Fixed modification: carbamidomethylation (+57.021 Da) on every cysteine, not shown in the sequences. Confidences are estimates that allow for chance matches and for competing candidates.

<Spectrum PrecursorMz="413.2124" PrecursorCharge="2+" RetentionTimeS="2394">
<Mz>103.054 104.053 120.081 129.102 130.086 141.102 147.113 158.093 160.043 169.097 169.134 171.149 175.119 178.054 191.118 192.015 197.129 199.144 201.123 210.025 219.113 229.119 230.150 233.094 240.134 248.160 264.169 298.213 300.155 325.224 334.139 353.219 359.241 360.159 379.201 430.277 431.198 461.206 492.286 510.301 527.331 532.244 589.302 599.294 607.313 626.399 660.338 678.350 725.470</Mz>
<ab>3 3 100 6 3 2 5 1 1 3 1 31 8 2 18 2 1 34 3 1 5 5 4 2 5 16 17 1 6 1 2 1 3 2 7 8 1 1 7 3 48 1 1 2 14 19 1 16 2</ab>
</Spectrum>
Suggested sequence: FADLMTK, probability 99%
Mass error: +0.0 ppm; Matched intensity: 53%; Bonds covered: 6 of 6; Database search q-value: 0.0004; Order not fixed by the main ion series: none
Explained peaks: {"y1": 147.113, "y2": 248.160, "y3": 379.201, "y4": 492.286, "y5": 607.313, "y6": 678.350, "b2": 219.113, "b3": 334.139, "y1-H2O": 129.102, "y1-NH3": 130.086, "y2-H2O": 230.150, "y5-H2O": 589.302, "y6-H2O": 660.338, "a2": 191.118, "int. DL-CO": 201.123, "int. DL": 229.119, "int. MT": 233.094, "int. ADL": 300.155, "int. DLM": 360.159, "int. ADLM": 431.198, "int. DLMT": 461.206, "immonium M": 104.053, "immonium F": 120.081}

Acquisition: Peptides were produced with trypsin as the protease. Spectra were recorded on Q Exactive using HCD fragmentation.